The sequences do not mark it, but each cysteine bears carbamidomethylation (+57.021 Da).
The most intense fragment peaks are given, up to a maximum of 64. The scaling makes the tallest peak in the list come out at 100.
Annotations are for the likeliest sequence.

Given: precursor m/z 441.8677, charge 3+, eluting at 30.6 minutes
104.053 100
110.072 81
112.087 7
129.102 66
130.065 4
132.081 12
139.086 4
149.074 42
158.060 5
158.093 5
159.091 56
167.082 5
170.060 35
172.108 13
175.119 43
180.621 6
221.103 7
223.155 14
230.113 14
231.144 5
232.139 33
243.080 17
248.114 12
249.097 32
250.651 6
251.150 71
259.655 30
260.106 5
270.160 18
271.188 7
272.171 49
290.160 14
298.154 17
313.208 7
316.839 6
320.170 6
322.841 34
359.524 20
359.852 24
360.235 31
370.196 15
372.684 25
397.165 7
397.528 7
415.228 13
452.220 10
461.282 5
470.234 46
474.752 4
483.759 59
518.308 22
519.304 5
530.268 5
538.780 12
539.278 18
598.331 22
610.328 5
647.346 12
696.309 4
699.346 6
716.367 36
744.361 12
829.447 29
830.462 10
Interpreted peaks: 175.119: y(1) | 232.139: y(2) | 360.235: y(3) | 180.621: y(3)^2 | 461.282: y(4) | 231.144: y(4)^2 | 518.308: y(5) | 259.655: y(5)^2 | 647.346: y(6) | 260.106: b(2) | 397.165: b(3) | 158.093: y(1)-NH3 | 172.108: y(3)-NH3^2 | 250.651: y(5)-H2O^2 | 716.367: y(7)-H3PO4 | 829.447: y(8)-H3PO4 | 415.228: y(8)-H3PO4^2 | 483.759: y(9)-H3PO4^2 | 243.080: b(2)-NH3 | 223.155: int. HL-CO | 251.150: int. HL | 104.053: immonium M | 110.072: immonium H | 112.087: immonium R-NH3
Sequences that fit:
#1 MQHLS(+79.97)EGTKGR, probability 99%
Mods: phosphorylation on S5
Intensity explained: 48%
Cleavages seen: 8 of 10
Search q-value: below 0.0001
Source protein: Acyl-CoA-binding domain-containing protein 5 (ACBD5, Q5T8D3)
Location: 414-424
Neutral mass: 1322.581 Da

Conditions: Organism of origin: Homo sapiens. Experimental condition: health: multiple myeloma; strain: AMO-1; extract: phosphopeptide enrichment (Fe3+-IMAC). Digested with trypsin. MS/MS on Q Exactive Plus, fragmentation by HCD.